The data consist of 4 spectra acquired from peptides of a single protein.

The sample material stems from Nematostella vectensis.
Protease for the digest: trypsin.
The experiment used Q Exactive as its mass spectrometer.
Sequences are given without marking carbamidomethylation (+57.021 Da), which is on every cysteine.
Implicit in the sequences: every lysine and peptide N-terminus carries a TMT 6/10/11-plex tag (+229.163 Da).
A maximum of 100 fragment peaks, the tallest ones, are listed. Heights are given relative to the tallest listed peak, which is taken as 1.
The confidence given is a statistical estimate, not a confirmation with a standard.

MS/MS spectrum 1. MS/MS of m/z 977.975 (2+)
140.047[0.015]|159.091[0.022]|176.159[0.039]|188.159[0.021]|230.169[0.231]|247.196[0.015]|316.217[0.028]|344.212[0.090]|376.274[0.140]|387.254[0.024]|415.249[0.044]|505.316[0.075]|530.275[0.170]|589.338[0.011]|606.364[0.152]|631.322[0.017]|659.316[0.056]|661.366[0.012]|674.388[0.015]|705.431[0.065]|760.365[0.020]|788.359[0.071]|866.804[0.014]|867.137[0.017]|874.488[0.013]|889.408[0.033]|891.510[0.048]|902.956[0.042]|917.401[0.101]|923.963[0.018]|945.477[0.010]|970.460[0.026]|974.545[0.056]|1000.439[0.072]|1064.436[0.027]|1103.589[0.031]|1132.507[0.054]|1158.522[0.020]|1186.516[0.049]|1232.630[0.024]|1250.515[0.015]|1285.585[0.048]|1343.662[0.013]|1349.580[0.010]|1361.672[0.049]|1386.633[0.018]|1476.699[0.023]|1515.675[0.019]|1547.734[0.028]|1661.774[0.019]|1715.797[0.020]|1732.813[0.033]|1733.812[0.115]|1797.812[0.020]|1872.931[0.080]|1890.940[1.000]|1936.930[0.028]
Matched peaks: 376.274 y1, 505.316 y2, 606.364 y3, 705.431 y4, 891.510 y5, 344.212 b1, 415.249 b2, 530.275 b3, 659.316 b4, 788.359 b5, 917.401 b6, 1064.436 b7, 1250.515 b8, 1349.580 b9, 589.338 y3-NH3, 874.488 y5-NH3, 974.545 y6-CH4SO, 1103.589 y7-CH4SO, 1232.630 y8-CH4SO, 1361.672 y9-CH4SO, 1476.699 y10-CH4SO, 1547.734 y11-CH4SO, 1000.439 b7-CH4SO, 1186.516 b8-CH4SO, 1285.585 b9-CH4SO, 1386.633 b10-CH4SO, 1515.675 b11-CH4SO, 316.217 a1, 387.254 a2, 631.322 a4, 760.365 a5, 889.408 a6, 159.091 imm(W), 230.169 whole tag
Candidates, best first:
1) NADEEEM(ox)WVTEK	0.99

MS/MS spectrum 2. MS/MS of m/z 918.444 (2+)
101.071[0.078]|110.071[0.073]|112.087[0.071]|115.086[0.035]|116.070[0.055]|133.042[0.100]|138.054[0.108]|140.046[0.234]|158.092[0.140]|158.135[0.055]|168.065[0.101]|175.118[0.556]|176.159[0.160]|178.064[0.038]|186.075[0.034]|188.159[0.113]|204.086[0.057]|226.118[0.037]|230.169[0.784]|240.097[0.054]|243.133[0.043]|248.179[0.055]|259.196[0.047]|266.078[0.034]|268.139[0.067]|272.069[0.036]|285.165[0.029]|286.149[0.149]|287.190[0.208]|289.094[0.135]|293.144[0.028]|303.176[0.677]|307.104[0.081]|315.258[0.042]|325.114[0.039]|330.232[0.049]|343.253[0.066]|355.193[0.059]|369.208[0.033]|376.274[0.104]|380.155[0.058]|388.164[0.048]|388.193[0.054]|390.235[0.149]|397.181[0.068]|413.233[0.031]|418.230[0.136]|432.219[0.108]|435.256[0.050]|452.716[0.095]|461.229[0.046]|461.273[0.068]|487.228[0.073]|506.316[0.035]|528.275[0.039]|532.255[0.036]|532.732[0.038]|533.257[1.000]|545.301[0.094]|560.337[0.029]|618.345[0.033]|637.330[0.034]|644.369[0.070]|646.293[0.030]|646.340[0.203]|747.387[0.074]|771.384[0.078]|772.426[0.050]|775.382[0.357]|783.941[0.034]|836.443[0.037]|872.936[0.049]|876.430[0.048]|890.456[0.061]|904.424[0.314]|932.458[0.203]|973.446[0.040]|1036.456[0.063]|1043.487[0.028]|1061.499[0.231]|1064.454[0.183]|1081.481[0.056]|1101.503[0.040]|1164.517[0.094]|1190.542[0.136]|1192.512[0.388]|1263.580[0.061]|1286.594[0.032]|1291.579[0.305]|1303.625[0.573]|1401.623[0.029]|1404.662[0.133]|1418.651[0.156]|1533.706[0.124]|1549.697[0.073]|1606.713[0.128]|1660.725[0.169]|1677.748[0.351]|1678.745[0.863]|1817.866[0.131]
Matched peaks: 175.118 y1, 303.176 y2, 432.219 y3, 545.301 y4, 644.369 y5, 772.426 y6, 932.458 y7, 1061.499 y8, 1190.542 y9, 1303.625 y10, 1418.651 y11, 1549.697 y12, 287.190 b1, 418.230 b2, 533.257 b3, 646.340 b4, 775.382 b5, 904.424 b6, 1064.454 b7, 1192.512 b8, 1291.579 b9, 1404.662 b10, 1533.706 b11, 158.092 y1-NH3, 285.165 y2-H2O, 286.149 y2-NH3, 528.275 y4-NH3, 1043.487 y8-H2O, 1286.594 y10-NH3, 1401.623 y11-NH3, 259.196 a1, 390.235 a2, 618.345 a4, 747.387 a5, 876.430 a6, 1036.456 a7, 1164.517 a8, 1263.580 a9, 243.133 int LE, 289.094 int CQ, 388.164 int CQV, 101.071 imm(Q), 112.087 imm(R-NH3), 133.042 imm(C(cam)), 230.169 whole tag
Candidates, best first:
1) GMDLEECQVIEQR	0.99

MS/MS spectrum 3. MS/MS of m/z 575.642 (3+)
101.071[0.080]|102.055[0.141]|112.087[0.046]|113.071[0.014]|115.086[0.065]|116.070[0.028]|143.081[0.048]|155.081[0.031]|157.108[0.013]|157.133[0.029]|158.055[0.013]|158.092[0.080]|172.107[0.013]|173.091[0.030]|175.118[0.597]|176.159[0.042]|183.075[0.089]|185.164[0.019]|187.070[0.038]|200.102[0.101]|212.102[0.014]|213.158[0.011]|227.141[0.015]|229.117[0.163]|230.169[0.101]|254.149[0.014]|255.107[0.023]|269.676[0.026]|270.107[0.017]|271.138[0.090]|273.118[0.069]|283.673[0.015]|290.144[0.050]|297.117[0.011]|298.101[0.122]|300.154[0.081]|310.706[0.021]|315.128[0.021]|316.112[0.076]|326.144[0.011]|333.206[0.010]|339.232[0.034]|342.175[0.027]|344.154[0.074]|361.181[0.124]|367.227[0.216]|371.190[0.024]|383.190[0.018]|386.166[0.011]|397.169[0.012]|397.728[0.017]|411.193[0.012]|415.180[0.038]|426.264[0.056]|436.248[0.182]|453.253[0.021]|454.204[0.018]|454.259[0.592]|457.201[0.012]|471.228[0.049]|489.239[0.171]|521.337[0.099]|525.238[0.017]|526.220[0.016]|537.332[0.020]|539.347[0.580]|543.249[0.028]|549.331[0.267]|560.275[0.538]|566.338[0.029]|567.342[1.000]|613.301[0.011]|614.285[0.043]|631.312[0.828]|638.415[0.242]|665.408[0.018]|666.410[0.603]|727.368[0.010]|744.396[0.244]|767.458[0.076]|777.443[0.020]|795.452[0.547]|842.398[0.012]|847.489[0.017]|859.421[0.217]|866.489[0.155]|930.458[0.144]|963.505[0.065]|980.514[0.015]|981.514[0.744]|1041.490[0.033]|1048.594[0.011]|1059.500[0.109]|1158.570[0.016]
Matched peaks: 175.118 y1, 290.144 y2, 361.181 y3, 489.239 y4, 560.275 y5, 631.312 y6, 744.396 y7, 859.421 y8, 930.458 y9, 1059.500 y10, 1158.570 y11, 367.227 b1, 454.259 b2, 567.342 b3, 666.410 b4, 795.452 b5, 866.489 b6, 981.514 b7, 157.108 y1-H2O, 158.092 y1-NH3, 273.118 y2-NH3, 344.154 y3-NH3, 471.228 y4-H2O, 543.249 y5-NH3, 613.301 y6-H2O, 614.285 y6-NH3, 727.368 y7-NH3, 842.398 y8-NH3, 1041.490 y10-H2O, 436.248 b2-H2O, 549.331 b3-H2O, 777.443 b5-H2O, 963.505 b7-H2O, 339.232 a1, 426.264 a2, 539.347 a3, 638.415 a4, 767.458 a5, 115.086 int AA-CO, 143.081 int AA, 172.107 int AQ-CO, 185.164 int LV-CO, 187.070 int AD, 200.102 int AQ, 213.158 int LV, 229.117 int VE, 271.138 int AAQ, 298.101 int EAD-H2O, 300.154 int VEA, 315.128 int QAD, 316.112 int EAD, 342.175 int AAQA, 371.190 int ADIA, 386.166 int AQAD, 415.180 int VEAD, 101.071 imm(Q), 102.055 imm(E), 112.087 imm(R-NH3), 230.169 whole tag
Candidates, best first:
1) HSLVEADIAAQADR	0.99

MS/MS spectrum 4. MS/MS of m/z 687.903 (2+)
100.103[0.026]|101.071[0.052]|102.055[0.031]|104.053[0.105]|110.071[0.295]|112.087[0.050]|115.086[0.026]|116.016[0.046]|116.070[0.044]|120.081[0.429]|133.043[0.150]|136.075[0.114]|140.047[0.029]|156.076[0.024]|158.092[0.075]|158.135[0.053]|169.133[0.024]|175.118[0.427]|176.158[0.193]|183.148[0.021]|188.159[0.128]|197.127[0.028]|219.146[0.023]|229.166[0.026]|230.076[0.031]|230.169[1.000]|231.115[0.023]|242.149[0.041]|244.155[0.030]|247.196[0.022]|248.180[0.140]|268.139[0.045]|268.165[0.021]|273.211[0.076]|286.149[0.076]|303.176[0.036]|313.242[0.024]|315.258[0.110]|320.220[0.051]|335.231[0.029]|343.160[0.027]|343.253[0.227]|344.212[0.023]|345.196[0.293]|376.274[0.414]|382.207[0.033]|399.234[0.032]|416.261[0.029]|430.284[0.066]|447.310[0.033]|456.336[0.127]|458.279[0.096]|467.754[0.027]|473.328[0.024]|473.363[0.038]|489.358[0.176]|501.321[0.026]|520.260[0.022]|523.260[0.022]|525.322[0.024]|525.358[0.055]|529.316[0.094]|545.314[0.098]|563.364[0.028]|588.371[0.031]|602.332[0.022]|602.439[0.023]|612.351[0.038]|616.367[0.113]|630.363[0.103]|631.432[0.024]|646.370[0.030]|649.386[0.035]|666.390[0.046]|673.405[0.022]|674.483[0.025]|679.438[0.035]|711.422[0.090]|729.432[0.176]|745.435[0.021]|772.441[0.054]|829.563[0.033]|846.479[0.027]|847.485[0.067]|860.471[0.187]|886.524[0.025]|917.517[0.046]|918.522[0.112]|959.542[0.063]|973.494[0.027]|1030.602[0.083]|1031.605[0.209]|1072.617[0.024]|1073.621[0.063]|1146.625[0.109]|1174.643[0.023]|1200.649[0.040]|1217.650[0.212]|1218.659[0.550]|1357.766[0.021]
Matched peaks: 175.118 y1, 303.176 y2, 416.261 y3, 646.370 y5, 745.435 y6, 846.479 y7, 917.517 y8, 1030.602 y9, 345.196 b1, 458.279 b2, 529.316 b3, 630.363 b4, 729.432 b5, 860.471 b6, 959.542 b7, 1072.617 b8, 158.092 y1-NH3, 286.149 y2-NH3, 399.234 y3-NH3, 612.351 b4-H2O, 711.422 b5-H2O, 430.284 a2, 501.321 a3, 101.071 imm(Q), 104.053 imm(M), 112.087 imm(R-NH3), 230.169 whole tag
Candidates, best first:
1) DLATVMVLQR	0.99

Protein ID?
Spectrin beta chain (NEMVEDRAFT_v1g165235, A7S1C0).